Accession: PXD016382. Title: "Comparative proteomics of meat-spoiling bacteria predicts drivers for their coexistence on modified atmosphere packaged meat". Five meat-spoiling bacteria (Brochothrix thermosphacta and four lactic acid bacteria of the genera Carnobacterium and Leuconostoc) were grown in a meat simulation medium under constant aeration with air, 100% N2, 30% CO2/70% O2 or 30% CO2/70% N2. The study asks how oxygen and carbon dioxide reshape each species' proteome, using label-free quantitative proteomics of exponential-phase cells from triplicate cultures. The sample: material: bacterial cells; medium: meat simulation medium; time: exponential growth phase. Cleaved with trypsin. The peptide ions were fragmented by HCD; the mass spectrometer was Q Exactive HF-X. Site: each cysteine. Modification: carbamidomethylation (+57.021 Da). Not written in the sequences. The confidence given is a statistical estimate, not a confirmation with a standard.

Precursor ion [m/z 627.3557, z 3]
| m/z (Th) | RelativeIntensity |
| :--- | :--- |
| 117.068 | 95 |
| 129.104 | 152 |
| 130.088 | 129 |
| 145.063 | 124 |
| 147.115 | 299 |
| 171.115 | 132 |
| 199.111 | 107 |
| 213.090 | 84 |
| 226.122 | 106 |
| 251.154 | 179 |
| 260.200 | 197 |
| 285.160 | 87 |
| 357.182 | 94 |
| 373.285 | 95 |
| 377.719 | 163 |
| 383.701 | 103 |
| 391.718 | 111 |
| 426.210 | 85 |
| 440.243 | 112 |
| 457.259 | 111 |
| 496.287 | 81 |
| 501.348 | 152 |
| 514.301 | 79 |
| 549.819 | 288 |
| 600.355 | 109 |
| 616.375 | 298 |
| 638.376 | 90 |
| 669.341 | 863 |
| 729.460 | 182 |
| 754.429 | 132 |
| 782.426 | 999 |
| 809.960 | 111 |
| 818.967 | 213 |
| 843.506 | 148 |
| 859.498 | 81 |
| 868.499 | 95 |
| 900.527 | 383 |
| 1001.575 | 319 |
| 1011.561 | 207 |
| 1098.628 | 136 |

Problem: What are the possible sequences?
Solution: GSVGRPDLPTGNLDQLLK - almost certain, 99%

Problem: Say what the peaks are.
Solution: 147.115 -> y1 +K, 260.200 -> y2 +L, 373.285 -> y3 +L, 501.348 -> y4 +Q, 616.375 -> y5 +D, 729.460 -> y6 +L, 843.506 -> y7 +N, 900.527 -> y8 +G, 1001.575 -> y9 +T, 1098.628 -> y10 +P, 549.819 -> y10++, 818.967 -> y15++, 868.499 -> y16++ +V, 145.063 -> b2 +GS, 457.259 -> b5 +VGR, 669.341 -> b7 +PD, 782.426 -> b8 +L, 391.718 -> b8++, 440.243 -> b9++ +P, 129.104 -> y1-H2O, 130.088 -> y1-NH3, 809.960 -> y15-H2O++, 859.498 -> y16-H2O++, 226.122 -> b3-H2O, 117.068 -> a2, 754.429 -> a8, 171.115 -> int PT-CO, 199.111 -> int PT, 213.090 -> int PD, 285.160 -> int GNL, 357.182 -> int LDQ

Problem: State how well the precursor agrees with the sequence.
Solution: Calculation gives m/z 627.3461, hence an error of +15.4 ppm.

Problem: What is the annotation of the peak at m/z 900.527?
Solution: What appears at m/z 900.527 is y8, namely the last 8 residues (GNLDQLLK), charge 1+.